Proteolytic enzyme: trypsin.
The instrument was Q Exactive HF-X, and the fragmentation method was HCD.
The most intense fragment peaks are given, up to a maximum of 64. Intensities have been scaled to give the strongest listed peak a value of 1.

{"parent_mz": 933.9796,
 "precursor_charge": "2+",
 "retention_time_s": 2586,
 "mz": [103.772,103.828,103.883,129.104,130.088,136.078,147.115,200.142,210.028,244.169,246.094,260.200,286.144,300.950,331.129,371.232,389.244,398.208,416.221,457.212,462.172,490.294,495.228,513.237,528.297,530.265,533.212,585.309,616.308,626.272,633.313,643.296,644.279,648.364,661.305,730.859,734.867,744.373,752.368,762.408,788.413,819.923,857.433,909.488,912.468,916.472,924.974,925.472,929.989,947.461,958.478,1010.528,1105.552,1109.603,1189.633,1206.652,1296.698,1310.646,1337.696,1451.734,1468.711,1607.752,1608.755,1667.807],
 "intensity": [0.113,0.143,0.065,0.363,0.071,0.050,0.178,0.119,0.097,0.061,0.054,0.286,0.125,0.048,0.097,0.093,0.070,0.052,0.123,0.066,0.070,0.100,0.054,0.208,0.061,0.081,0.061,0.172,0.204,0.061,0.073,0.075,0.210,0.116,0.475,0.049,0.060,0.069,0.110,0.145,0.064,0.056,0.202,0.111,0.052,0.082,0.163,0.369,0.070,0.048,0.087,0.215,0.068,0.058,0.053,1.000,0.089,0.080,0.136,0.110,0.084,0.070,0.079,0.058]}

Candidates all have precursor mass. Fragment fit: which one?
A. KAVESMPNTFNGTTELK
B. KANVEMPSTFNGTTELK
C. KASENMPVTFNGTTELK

KASENMPVTFNGTTELK, option C. b and y ions matched: 13 for A, 13 for B and 20 for C.

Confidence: near certain, 99%
Ions assigned: 1206.652 y_11; 661.305 b_6; 925.472 parent-NH3^2+; 129.104 y_1-H2O; 260.200 y_2; 1010.528 y_9; 644.279 b_6-NH3; 513.237 b_5-NH3; 857.433 b_8; 147.115 y_1; 924.974 parent-H2O^2+; 762.408 y_7; 1337.696 y_12; 416.221 b_4; 200.142 b_2; 648.364 y_6; 909.488 y_8; 1451.734 y_13; 490.294 y_4; 331.129 int SEN; 371.232 y_3-H2O; 958.478 b_9; 530.265 b_5; 1608.755 b_15 13C; 643.296 b_6-H2O; 633.313 a_6; 130.088 y_1-NH3; 1607.752 b_15; 462.172 int SENM; 389.244 y_3; 1105.552 b_10; 1109.603 y_10; 1667.807 y_15; 246.094 int NM; 1189.633 y_11-NH3; 398.208 b_4-H2O; 730.859 b_14-H2O^2+